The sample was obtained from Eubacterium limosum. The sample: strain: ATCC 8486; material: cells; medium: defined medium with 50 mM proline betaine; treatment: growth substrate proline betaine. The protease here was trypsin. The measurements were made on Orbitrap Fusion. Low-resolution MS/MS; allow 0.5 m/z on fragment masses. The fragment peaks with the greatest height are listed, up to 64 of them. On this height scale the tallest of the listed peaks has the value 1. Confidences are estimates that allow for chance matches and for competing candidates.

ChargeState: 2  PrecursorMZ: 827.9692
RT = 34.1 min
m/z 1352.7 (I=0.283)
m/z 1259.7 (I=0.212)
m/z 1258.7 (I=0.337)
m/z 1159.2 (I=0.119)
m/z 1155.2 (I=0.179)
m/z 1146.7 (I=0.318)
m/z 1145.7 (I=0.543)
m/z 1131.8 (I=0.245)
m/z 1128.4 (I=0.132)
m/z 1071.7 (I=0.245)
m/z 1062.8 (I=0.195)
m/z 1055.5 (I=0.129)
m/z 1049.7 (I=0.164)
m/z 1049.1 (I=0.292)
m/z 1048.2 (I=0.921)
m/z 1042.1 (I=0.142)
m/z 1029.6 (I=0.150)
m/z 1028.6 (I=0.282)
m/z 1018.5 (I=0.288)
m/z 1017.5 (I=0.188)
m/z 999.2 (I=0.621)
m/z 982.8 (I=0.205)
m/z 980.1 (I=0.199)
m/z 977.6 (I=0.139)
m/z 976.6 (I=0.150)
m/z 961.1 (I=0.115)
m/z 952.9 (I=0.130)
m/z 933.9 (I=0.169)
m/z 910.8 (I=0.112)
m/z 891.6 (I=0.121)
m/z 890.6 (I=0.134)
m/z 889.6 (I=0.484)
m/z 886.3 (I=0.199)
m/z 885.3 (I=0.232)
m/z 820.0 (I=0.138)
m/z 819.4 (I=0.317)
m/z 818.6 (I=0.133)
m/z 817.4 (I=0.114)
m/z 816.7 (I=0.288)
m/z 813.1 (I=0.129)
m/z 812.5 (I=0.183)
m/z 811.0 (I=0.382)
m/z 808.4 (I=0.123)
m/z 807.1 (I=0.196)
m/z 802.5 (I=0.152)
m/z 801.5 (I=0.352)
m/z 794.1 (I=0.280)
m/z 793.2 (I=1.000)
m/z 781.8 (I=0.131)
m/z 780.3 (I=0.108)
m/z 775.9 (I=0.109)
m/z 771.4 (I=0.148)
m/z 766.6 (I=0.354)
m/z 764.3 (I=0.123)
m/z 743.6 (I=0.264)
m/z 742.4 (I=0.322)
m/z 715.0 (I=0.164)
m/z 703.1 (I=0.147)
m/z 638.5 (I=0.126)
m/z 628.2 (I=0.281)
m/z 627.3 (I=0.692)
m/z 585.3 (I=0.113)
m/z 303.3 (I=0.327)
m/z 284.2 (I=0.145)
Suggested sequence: LIGIIQQFDPAGVGAR - firm, 99%
PTMs: none | Formula: C75H123N21O21 | Theoretical neutral mass: 1653.9202 Da | Share of listed intensity explained: 37% | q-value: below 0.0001 | Measured neutral mass: 1653.924 Da | Residues whose order the peaks leave open: P10-V13, G14-R16
Ion assignments:
b3 284.2
y3 303.3
y7 627.3
y7+i 628.2
b6 638.5
y14²⁺ 715.0
y8 742.4
b7 766.6
y15²⁺ 771.4
p-H2O²⁺ 819.4
y9 889.6
y9+i 890.6
y10 1017.5
b9 1028.6
b9+i 1029.6
y11 1145.7
y11+i 1146.7
y12 1258.7
y12+i 1259.7
b13 1352.7